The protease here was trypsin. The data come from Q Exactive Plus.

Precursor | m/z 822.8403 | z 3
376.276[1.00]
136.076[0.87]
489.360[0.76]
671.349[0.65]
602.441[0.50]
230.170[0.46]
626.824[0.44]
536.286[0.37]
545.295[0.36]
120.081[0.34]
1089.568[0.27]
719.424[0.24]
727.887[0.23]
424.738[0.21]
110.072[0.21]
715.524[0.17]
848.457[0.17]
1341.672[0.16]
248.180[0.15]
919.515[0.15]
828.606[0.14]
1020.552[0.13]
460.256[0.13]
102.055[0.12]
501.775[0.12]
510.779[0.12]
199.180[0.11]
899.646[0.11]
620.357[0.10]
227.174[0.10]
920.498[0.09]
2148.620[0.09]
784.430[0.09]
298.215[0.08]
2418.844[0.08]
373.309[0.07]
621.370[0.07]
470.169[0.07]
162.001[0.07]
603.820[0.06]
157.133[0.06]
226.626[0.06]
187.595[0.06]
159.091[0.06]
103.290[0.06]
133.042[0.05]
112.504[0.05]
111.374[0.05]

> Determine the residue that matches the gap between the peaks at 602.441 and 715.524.
Here the gap is 113.083, a match for leucine or isoleucine (L/I) with its residue mass of 113.084.

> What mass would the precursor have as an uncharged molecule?
2465.499 Da. Working: subtract the proton mass 1.00728 from the m/z, then multiply by 3.

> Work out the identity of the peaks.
{"376.28": "y1", "489.36": "y2", "602.44": "y3", "715.52": "y4", "828.61": "y5", "899.65": "y6", "620.36": "b3", "719.42": "b4", "848.46": "b5", "919.52": "b6", "1020.55": "b7", "1341.67": "b10", "1089.57": "b8-H2O", "199.18": "LL-CO internal", "227.17": "LL internal", "102.06": "immonium E", "136.08": "immonium Y", "230.17": "intact tag"}

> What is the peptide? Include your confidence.
[TMT6plex]-LYNVEATSYALLALLLLK[TMT6plex]
Confidence: confident, 99%

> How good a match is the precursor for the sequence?
That is an error of +3.1 ppm, since the calculated m/z is 822.8378.

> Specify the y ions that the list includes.
y1, y2, y3, y4, y5 and y6.

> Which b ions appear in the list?
b3, b4, b5, b6, b7 and b10.

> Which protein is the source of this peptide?
Complement C3 (C3, A0A8C0NYP3), residues 1277 to 1294.